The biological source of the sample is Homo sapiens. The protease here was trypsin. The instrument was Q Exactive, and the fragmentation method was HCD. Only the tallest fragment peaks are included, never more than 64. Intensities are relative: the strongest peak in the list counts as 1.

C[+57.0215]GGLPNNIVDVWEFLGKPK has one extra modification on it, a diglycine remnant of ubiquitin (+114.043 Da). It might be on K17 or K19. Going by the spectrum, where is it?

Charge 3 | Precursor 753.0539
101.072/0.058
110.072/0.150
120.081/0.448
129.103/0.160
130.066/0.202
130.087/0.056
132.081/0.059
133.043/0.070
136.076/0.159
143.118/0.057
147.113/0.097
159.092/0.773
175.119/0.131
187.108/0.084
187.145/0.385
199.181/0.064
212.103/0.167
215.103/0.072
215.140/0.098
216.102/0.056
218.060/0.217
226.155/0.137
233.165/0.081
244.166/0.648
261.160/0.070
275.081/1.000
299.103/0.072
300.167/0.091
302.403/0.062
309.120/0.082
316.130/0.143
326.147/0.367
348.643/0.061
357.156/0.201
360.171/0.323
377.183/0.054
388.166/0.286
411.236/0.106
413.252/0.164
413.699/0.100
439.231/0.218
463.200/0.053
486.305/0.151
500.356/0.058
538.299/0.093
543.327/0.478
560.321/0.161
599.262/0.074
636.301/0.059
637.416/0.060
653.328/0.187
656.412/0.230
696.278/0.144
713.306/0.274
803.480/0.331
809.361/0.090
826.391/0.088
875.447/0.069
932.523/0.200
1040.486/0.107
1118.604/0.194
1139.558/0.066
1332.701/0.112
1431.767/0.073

Take y(1) at 147.113 and y(2) at 244.166: this evidence fits K17 and not K19. Site: K17. Peptide: C[+57.0215]GGLPNNIVDVWEFLGK[+114.0429]PK.

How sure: 99%
Peak labels: 275.081 b(3), 159.092 imm W, 244.166 y(2), 543.327 y(4), 120.081 imm F, 326.147 int PNN, 803.480 y(6), 360.171 a(4), 388.166 b(4), 713.306 b(7), 656.412 y(5), 439.231 int LPNN, 218.060 b(2), 932.523 y(7), 1118.604 y(8), 653.328 int PNNIVD, 212.103 int PN, 413.252 int LGK[+114.0429], 560.321 int FLGK[+114.0429], 129.103 y(1)-18, 486.305 y(3), 696.278 b(7)-17, 316.130 int WE, 226.155 y(2)-18, 1332.701 y(10), 1040.486 b(10), 147.113 y(1), 538.299 int PNNIV, 300.167 int GK[+114.0429], 809.361 b(8)-17, 826.391 b(8), 187.108 int VD-28, 233.165 int FL-28, 599.262 b(6), 1431.767 y(11), 215.103 int VD, 133.043 a(1), 261.160 int FL, 1139.558 b(11), 130.087 y(1)-17, 463.200 int WEF